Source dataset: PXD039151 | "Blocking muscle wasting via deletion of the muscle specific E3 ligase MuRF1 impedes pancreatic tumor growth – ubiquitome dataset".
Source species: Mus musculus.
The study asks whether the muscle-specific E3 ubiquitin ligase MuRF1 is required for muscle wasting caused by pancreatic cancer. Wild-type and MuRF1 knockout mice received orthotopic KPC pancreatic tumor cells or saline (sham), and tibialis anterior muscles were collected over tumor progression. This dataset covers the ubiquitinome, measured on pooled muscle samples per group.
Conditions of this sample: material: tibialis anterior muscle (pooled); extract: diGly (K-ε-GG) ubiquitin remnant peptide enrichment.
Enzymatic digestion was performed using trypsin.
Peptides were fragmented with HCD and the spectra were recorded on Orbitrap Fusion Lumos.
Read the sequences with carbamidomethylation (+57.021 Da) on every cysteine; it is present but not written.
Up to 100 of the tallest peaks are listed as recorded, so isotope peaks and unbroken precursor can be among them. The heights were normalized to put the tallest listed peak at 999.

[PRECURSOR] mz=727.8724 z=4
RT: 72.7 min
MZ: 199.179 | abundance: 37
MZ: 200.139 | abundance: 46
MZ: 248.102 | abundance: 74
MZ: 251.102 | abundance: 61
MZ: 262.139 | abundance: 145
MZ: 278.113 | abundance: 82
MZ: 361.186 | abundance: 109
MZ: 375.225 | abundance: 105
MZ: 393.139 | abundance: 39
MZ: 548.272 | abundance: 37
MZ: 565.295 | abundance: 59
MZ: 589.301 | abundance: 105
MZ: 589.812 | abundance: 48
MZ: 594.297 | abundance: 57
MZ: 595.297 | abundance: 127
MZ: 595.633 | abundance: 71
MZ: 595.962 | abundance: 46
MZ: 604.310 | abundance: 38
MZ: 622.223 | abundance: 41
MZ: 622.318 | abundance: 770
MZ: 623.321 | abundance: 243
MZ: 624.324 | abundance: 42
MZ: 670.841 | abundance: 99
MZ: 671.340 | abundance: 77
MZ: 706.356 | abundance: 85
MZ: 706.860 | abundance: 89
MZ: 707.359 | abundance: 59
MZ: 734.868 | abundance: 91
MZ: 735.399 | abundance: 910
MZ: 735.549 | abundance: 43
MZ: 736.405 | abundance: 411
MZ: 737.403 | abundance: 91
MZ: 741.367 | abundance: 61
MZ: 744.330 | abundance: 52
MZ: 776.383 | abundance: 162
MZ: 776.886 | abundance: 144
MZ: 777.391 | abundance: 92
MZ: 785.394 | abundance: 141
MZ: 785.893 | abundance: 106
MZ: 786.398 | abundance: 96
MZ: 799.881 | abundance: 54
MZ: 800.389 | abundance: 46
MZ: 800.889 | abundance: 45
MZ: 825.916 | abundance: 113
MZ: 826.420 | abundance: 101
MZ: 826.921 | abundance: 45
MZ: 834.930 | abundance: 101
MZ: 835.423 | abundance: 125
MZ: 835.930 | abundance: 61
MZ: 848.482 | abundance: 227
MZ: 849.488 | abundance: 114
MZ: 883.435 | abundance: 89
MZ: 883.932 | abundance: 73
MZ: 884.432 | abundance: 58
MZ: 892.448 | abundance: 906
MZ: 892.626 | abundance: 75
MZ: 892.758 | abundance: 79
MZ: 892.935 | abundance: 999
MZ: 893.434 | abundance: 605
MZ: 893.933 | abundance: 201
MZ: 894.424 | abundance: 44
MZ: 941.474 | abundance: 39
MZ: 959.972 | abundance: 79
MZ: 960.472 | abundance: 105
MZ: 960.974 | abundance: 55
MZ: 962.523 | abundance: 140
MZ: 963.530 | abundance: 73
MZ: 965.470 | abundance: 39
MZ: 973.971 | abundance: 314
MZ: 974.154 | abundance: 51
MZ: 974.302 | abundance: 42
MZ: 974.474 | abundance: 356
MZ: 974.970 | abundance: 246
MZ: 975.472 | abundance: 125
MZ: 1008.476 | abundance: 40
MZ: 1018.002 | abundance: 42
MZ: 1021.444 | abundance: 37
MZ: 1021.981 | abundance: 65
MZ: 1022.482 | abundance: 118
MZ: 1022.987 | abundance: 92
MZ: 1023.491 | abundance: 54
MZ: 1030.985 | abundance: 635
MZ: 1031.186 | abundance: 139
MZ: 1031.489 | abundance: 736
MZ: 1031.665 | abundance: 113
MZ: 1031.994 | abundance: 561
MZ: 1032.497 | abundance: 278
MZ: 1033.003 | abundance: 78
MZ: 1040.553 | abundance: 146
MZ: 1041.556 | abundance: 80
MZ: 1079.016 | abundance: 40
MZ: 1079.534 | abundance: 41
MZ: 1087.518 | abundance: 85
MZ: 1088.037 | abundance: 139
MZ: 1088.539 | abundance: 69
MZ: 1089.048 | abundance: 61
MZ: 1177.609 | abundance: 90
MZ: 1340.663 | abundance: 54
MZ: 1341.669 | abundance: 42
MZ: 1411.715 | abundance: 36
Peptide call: GKAEAHFSLVHYAGTVDYNIIGW(kyn)LDK
Confidence: probable
Theoretical neutral mass: 2907.4555 Da | Precursor error: +1.7 ppm | Intensity explained: 75% | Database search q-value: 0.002 | Protein: Myosin-4 (Myh4, Q5SX39) | Protein positions: 574-599 | Protein's organism: Mus musculus | Neutral mass: 2907.460 Da | Residues whose order the peaks leave open: G1-H6, S8-L9, D25-K26
Fragment ions: internal KA at 200.139; internal GW(kyn) at 248.102; y2 at 262.139; internal YN at 278.113; internal IGW(kyn) at 361.186; y3 at 375.225; internal DYN at 393.139; y4-NH3 at 548.272; y4 at 565.295; b11^2+ at 589.301; b6 at 594.297; b17^3+ at 595.297; b17^3+ isotope at 595.633; b17^3+ 2nd isotope at 595.962; y5-H2O at 604.310; y5 at 622.318; y5 isotope at 623.321; y5 2nd isotope at 624.324; b12^2+ at 670.841; b12^2+ isotope at 671.340; b13^2+ at 706.356; b13^2+ isotope at 706.860; b13^2+ 2nd isotope at 707.359; b14^2+ at 734.868; y6 at 735.399; y6 isotope at 736.405; y6 2nd isotope at 737.403; b7 at 741.367; b15-H2O^2+ at 776.383; b15-H2O^2+ isotope at 776.886; b15-H2O^2+ 2nd isotope at 777.391; b15^2+ at 785.394; b15^2+ isotope at 785.893; b15^2+ 2nd isotope at 786.398; b16-H2O^2+ at 825.916; b16-H2O^2+ isotope at 826.420; b16-H2O^2+ 2nd isotope at 826.921; b16^2+ at 834.930; y7 at 848.482; y7 isotope at 849.488; b17-H2O^2+ at 883.435; b17-H2O^2+ isotope at 883.932; b17-H2O^2+ 2nd isotope at 884.432; b17^2+ at 892.448; b9 at 941.474; y8 at 962.523; y8 isotope at 963.530; b18-NH3^2+ at 965.470; b18^2+ at 973.971; b18^2+ isotope at 974.474; b18^2+ 2nd isotope at 974.970; b18^2+ 3rd isotope at 975.472; b19-H2O^2+ at 1021.981; b19-NH3^2+ at 1022.482; b19-NH3^2+ isotope at 1022.987; b19-NH3^2+ 2nd isotope at 1023.491; b19^2+ at 1030.985; b19^2+ isotope at 1031.489; b19^2+ 2nd isotope at 1031.994; b19^2+ 3rd isotope at 1032.497; b10 at 1040.553; b10 isotope at 1041.556; b20-NH3^2+ at 1079.016; b20^2+ at 1087.518; b11 at 1177.609; b12 at 1340.663; b12 isotope at 1341.669; b13 at 1411.715